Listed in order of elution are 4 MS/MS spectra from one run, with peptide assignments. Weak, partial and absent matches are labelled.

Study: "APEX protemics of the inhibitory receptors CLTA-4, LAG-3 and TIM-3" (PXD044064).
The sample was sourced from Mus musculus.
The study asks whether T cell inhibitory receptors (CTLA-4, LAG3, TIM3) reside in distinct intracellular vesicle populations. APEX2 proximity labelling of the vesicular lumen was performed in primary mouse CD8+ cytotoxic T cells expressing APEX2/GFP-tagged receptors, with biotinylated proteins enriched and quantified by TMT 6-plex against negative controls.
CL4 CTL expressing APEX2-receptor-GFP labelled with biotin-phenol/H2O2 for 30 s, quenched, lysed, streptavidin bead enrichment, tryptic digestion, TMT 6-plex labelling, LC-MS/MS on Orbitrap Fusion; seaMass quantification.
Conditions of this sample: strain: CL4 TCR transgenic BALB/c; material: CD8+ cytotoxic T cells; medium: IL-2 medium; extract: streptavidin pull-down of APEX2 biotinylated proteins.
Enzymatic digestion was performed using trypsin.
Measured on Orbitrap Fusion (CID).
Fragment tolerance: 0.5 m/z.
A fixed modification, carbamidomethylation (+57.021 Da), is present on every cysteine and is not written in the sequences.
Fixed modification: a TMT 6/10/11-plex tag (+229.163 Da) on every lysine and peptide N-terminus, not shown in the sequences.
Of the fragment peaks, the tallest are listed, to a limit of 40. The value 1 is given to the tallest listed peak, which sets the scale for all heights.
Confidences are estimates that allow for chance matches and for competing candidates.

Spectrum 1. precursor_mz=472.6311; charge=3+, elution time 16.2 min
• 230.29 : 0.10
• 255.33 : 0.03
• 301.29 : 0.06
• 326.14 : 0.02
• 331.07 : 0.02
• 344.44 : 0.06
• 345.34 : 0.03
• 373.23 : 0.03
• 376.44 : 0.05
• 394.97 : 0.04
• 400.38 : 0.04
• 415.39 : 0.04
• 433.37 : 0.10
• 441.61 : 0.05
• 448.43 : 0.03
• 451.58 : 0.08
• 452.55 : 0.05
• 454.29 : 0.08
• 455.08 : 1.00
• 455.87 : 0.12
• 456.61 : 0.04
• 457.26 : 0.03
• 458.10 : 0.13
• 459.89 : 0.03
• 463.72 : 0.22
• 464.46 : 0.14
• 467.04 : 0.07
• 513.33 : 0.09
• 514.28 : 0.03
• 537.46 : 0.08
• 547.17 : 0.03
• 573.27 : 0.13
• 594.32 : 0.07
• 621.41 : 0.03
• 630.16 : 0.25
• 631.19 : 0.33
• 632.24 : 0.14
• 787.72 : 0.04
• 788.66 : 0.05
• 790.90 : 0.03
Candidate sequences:
- TKLTQNPR: 90%
Peaks accounted for: b1 at 331.07 | b4(2+) at 451.58 | b6(2+) at 573.27 | b7(2+) at 621.41

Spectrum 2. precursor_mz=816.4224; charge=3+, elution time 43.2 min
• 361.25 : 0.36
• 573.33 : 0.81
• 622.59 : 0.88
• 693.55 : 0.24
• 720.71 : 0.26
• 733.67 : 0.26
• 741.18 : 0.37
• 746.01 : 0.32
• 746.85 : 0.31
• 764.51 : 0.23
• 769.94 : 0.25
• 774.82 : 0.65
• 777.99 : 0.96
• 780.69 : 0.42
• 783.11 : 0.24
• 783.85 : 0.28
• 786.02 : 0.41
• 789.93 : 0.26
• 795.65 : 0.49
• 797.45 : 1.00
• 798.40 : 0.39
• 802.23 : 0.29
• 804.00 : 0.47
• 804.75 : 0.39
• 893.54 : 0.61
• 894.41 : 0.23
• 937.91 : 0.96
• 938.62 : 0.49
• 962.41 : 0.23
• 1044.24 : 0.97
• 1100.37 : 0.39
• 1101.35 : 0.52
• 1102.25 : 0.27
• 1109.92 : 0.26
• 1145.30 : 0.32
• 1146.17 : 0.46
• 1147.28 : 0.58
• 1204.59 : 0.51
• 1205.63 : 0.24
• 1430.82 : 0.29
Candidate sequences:
- MPDKSPEPVDTTSETQAR: 90%
Peaks accounted for: b1 at 361.25 | b3 at 573.33 | b7(2+) at 622.59 | b9(2+) at 720.71 | b10(2+) at 777.99 | y8 at 893.54 | y8 iso1 at 894.41 | y15(2+) at 937.91 | y17(2+) at 1044.24 | b16(2+) at 1101.35 | y11 at 1204.59 | y11 iso1 at 1205.63 | y13 at 1430.82

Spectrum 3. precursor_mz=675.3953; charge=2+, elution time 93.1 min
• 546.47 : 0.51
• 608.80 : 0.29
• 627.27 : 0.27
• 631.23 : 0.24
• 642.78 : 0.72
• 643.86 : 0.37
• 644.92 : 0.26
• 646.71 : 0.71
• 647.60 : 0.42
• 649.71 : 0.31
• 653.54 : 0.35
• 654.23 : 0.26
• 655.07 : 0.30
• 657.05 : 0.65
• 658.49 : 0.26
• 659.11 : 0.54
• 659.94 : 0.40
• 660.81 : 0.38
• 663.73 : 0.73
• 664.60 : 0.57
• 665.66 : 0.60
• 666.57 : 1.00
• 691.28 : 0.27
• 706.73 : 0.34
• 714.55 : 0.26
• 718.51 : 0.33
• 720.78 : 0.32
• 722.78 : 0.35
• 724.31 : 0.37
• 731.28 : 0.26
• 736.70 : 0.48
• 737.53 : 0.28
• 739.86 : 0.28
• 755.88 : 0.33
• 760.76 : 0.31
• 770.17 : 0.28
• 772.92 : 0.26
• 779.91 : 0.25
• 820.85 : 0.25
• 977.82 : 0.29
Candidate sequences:
- LYAMGLVPTR: 60%
Peaks accounted for: parent-H2O(2+) at 666.57

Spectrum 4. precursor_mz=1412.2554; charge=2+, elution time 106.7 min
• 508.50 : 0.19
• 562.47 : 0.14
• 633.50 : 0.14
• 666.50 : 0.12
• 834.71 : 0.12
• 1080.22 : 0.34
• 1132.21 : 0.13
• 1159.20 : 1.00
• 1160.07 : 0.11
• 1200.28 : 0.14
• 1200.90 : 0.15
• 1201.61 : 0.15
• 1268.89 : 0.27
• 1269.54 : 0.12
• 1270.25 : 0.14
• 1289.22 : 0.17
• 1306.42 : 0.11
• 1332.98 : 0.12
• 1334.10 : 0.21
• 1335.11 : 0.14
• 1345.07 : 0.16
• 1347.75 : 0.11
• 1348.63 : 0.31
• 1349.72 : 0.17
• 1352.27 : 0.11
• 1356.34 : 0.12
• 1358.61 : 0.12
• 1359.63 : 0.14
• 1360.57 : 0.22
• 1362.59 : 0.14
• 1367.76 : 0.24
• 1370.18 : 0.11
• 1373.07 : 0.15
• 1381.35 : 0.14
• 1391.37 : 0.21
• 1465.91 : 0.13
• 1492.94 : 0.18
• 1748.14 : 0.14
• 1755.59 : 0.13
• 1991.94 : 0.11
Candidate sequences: no confident match